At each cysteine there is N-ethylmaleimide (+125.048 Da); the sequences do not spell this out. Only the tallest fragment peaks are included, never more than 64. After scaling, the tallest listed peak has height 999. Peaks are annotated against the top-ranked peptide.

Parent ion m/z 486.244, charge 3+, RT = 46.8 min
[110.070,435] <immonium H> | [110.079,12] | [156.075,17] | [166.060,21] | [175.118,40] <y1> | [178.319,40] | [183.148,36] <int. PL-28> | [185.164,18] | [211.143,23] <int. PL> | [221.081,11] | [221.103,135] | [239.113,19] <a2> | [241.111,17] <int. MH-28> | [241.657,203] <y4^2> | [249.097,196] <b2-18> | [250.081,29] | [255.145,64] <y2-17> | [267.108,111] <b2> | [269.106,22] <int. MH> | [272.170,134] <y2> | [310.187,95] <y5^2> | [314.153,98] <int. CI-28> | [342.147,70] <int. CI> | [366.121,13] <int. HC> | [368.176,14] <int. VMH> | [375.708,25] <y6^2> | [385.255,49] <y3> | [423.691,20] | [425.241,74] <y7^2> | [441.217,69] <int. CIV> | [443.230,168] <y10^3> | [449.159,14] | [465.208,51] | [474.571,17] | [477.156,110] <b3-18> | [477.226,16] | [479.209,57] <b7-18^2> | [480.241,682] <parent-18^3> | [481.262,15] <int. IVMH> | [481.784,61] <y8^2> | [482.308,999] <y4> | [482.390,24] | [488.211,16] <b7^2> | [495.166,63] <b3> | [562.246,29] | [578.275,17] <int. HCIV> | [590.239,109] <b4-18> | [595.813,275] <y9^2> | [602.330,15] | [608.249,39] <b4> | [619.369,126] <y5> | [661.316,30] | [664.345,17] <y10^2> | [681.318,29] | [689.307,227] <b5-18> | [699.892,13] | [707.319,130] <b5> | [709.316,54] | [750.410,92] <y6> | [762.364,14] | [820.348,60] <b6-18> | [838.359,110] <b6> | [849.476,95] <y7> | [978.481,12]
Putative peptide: EHCIVMHPLPR
Estimated probability: 99%
Chemical formula: C64H101N19O16S2 | Theoretical neutral mass: 1455.7115 Da | Cleavages seen: 10 of 10

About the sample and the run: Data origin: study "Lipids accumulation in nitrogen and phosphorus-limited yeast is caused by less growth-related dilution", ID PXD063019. Species listed for the study: Yarrowia lipolytica and Rhodotorula toruloides. Digestion enzyme: trypsin. Frag. method: HCD.